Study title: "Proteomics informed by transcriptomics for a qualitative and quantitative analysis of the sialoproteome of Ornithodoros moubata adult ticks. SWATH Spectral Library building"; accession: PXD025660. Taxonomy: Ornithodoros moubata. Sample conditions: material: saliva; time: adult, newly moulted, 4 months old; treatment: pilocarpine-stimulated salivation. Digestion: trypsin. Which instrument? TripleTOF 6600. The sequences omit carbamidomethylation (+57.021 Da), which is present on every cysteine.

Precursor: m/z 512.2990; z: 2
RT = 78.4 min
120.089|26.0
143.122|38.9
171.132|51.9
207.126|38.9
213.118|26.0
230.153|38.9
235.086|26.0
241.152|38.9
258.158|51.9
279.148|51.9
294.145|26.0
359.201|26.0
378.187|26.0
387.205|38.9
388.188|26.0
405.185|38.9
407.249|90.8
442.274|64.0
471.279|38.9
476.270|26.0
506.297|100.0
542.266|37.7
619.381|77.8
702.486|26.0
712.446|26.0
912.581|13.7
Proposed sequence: LGSFIVLM[Oxidation]K
Est. probability: 0.90
Modified residues: oxidation on M8
Elemental formula: C48H82N10O12S
Calculated monoisotopic mass: 1022.5834 Da
Mass error: +0.0 ppm
Explained intensity: 32%
Bonds covered: 3 of 8
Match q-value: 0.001
Precursor neutral mass: 1022.583 Da
Residues the ladder does not order: L1-F4, V6-L7, M8-K9
Peak annotations: 143.122 = a2 | 230.153 = a3 | 294.145 = y2 | 387.205 = b4-H2O | 506.297 = y4 | 619.381 = y5 | 712.446 = b7-H2O